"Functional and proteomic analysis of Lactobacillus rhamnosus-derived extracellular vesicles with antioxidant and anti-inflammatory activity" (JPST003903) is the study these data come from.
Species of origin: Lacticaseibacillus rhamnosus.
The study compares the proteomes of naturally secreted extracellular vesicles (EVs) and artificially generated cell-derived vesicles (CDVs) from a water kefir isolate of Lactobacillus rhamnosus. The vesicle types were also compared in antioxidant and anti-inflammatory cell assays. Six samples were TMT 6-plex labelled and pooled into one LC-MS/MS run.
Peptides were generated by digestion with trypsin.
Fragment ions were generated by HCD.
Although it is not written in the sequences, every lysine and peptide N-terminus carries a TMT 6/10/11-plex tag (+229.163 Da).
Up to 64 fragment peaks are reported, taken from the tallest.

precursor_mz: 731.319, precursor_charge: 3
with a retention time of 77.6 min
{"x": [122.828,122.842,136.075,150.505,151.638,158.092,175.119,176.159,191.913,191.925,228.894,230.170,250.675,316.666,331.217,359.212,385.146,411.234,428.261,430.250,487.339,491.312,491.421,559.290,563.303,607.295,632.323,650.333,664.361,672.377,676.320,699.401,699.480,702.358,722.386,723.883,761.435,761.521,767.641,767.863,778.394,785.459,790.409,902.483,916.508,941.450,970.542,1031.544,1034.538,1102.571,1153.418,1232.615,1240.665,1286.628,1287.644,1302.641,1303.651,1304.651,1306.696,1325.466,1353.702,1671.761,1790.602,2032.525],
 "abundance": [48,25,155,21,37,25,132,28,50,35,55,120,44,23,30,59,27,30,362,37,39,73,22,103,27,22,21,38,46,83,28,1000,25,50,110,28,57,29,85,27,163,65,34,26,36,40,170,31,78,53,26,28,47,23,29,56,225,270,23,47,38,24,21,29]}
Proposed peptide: DAFSQYVDEQEEHHDN (prob. 90%)
Modified residues: only the fixed ones
Monoisotopic mass: 2190.9293 Da
Bonds covered: 5 of 15
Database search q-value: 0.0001
Residues the ladder does not order: D1-F3, V7-H13, H14-N16
Fragment annotation: imm(Y) 136.075, intact tag 230.170, y3 385.146, b3 563.303, b4-H2O 632.323, b4 650.333, b5 778.394, b6 941.450